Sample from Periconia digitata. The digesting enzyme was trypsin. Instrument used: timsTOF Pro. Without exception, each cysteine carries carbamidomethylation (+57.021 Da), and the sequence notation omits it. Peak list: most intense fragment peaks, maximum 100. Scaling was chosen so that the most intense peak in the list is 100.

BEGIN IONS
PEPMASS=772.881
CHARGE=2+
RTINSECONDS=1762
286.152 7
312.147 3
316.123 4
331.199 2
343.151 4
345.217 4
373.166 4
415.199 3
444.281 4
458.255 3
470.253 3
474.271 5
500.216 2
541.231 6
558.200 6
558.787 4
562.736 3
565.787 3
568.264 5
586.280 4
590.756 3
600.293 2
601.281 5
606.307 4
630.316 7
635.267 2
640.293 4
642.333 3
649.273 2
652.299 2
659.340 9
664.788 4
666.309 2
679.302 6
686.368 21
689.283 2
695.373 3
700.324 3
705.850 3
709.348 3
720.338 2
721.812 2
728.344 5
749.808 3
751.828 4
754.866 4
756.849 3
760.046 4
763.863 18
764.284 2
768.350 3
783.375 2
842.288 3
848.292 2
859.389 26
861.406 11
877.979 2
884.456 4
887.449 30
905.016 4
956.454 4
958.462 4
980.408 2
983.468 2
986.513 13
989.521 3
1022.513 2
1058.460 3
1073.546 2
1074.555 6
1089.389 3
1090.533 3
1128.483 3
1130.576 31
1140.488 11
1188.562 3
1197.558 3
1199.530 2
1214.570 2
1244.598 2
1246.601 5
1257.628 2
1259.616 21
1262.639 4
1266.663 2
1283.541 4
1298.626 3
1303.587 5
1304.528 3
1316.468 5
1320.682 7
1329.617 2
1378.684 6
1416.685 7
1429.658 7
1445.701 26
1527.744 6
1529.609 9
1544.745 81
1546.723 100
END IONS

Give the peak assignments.
y3+ +GIR at 345.217 | y4+ +E at 474.271 | y6+ +AN at 659.340 | y8+ +LD at 887.449 | y9+ +V at 986.513 | y10+ +S at 1073.546 | y11+ +G at 1130.576 | y11++ at 565.787 | y12+ +E at 1259.616 | y12++ at 630.316 | y13+ +W at 1445.701 | b2+ +VW at 286.152 | b3+ +E at 415.199 | b5-H2O+ at 541.231 | b6-H2O+ at 640.293 | prec-H2O++ at 763.863 | internal EGSV at 373.166

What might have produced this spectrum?
VWEGSVLDANEGIR
Match probability: 99%

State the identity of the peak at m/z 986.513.
The peak at m/z 986.513 belongs to y9+, i.e. the last 9 residues (VLDANEGIR), charge 1+.

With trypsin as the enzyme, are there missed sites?
No site was missed.

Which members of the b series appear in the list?
b2 and b3.

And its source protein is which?
Citrate synthase (PDIGIT_LOCUS1361, A0A9W4U4P7), residues 84 to 97.